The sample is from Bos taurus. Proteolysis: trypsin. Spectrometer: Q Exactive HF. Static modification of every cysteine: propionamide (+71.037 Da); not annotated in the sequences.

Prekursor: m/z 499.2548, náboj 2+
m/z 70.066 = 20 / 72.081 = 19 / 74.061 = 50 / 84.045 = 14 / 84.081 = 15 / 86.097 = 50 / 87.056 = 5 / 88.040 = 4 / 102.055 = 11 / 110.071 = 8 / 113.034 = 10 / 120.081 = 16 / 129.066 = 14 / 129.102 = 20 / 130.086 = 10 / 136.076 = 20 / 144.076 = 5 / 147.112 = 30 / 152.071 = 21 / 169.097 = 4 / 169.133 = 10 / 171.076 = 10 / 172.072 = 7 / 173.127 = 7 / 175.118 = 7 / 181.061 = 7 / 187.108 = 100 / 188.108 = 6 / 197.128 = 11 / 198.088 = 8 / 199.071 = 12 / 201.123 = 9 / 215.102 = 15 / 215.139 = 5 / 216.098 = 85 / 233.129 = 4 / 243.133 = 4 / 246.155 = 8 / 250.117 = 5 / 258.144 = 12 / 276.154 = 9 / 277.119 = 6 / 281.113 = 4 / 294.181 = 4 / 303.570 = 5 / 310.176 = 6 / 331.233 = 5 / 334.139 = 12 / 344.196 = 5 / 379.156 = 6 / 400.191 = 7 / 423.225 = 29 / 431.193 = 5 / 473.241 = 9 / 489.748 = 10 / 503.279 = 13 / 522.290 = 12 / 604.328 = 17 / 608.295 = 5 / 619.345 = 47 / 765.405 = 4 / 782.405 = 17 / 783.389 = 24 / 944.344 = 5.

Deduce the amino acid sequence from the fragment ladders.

The precursor has m/z 499.2548 and charge 2+, which gives a neutral mass of 996.495 Da.

From the C-terminus, the y series, with water plus one proton (19.018) as its origin:
y1 147.112: +128.094 = K
y2 276.154: +129.042 = E
y3 423.225: +147.071 = F
y4 522.290: +99.065 = V
y5 619.345: +97.055 = P
y6 782.405: +163.060 = Y
MH+ - last y ion: 215.10 = a mass that would fit N + T, or Q + S

Start at 1.007 (a proton) and follow the b series from the N-terminus:
b2 216.098: +215.091 = a mass that would fit N + T, or Q + S
b3 379.156: +163.058 = Y

The steps fix <215.091>YPVFEK, where a mass stands for residues that they leave open.

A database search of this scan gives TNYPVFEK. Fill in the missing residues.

215.091: TN, 215.091 by calculation
Total: 996.492 Da calculated, 996.495 Da from the precursor.

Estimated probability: 99%
Labelled peaks: 147.112 [y1]; 276.154 [y2]; 423.225 [y3]; 522.290 [y4]; 619.345 [y5]; 310.176 [y5²⁺]; 782.405 [y6]; 216.098 [b2]; 379.156 [b3]; 129.102 [y1-H2O]; 130.086 [y1-NH3]; 258.144 [y2-H2O]; 198.088 [b2-H2O]; 199.071 [b2-NH3]; 74.061 [a1]; 169.133 [int PV-CO]; 197.128 [int PV]; 277.119 [int FE]; 344.196 [int PVF]; 473.241 [int PVFE]; 70.066 [imm P]; 72.081 [imm V]; 84.045 [imm E-H2O]; 84.081 [imm K-NH3]; 87.056 [imm N]; 102.055 [imm E]; 120.081 [imm F]; 136.076 [imm Y]